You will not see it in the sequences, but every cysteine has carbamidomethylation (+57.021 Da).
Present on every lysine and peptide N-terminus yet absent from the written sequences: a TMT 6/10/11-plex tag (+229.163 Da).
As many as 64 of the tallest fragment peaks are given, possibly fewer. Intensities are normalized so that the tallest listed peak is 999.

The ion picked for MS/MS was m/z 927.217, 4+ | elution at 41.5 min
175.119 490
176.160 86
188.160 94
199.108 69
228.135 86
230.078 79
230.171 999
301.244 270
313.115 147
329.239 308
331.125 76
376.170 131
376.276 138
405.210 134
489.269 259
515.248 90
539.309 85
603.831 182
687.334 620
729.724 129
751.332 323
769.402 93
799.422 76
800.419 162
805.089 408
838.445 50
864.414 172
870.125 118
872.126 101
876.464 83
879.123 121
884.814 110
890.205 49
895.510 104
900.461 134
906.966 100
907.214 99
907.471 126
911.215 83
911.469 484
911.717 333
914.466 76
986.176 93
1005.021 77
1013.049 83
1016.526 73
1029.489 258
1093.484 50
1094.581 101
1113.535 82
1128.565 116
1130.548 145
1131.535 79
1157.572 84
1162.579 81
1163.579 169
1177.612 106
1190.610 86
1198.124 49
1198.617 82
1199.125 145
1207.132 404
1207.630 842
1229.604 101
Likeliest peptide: VCM[+15.9949]DLNDTVPEYKETTEESVKETER
Match confidence: very strong
Could also be: n/a
Calculated monoisotopic mass: 3704.8370 Da
Matched intensity: 63%
Bond coverage: 12 of 24
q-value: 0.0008
Measured neutral mass: 3704.839 Da
Identified fragments:
175.119	y1
230.171	intact tag
301.244	a1
313.115	internal NDT-H2O
329.239	b1
331.125	internal NDT
405.210	y3
489.269	b2
539.309	y7++
603.831	y8++
687.334	b4-CH4SO
729.724	y14+++
751.332	b4
769.402	y11++
800.419	b5-CH4SO
805.089	y16+++
864.414	b5
876.464	internal PEYKE
911.215	precursor-CH4SO++++
914.466	b6-CH4SO
1029.489	b7-CH4SO
1093.484	b7
1198.124	y16-H2O++
1198.617	y16-NH3++
1199.125	y16-NH3++ iso1
1207.132	y16++
1207.630	y16++ iso1
1229.604	b9-CH4SO

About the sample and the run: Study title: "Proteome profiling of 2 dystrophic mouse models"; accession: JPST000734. Material from Mus musculus was analysed. Protein cleavage by trypsin. Mass spectrometer: Q Exactive. Fragmentation method: HCD.